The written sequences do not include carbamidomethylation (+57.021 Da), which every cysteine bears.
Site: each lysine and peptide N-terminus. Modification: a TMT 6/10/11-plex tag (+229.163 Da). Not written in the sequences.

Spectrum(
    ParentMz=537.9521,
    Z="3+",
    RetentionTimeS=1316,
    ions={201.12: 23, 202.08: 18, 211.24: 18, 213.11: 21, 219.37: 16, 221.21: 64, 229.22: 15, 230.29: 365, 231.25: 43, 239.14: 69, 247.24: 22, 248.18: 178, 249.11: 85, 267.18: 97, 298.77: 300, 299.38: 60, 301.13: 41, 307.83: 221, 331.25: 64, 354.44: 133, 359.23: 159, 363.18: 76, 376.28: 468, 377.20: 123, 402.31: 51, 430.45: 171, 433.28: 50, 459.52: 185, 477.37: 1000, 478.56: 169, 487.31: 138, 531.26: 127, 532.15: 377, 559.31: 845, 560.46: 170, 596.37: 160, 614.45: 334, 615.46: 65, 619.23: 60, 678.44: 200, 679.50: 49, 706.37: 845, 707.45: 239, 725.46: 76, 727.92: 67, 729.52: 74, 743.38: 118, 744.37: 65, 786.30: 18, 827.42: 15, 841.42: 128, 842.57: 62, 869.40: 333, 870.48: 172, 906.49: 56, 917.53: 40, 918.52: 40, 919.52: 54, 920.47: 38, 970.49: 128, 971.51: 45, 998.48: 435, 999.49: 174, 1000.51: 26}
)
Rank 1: EAEFYEHTK
Estimated probability: 0.99
Modifications: only the fixed ones; Formula: C68[13C]8H112N14[15N]2O22; Monoisotopic mass: 1610.8346 Da; Intensity explained: 69%; From protein: Proprotein convertase subtilisin/kexin type 5 (Pcsk5, Q04592); Measured neutral mass: 1610.834 Da; Order not fixed by the main ion series: A2-E3
Peak labels:
  239.14 y2++
  307.83 y3++
  331.25 a1
  359.23 b1
  363.18 y4-H2O++
  376.28 y1
  377.20 y1 iso1
  402.31 a2
  477.37 y2
  478.56 y2 iso1
  531.26 a3
  532.15 p-H2O+++
  559.31 b3
  560.46 b3 iso1
  596.37 y3-H2O
  614.45 y3
  615.46 y3 iso1
  706.37 b4
  707.45 b4 iso1
  725.46 y4-H2O
  743.38 y4
  744.37 y4 iso1
  869.40 b5
  870.48 b5 iso1
  906.49 y5
  998.48 b6
  999.49 b6 iso1

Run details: Sample source (organism): Mus musculus. The protein sample was treated with trypsin for digestion. Spectrometer: Orbitrap Eclipse. Fragment m/z values are accurate only to about 0.5.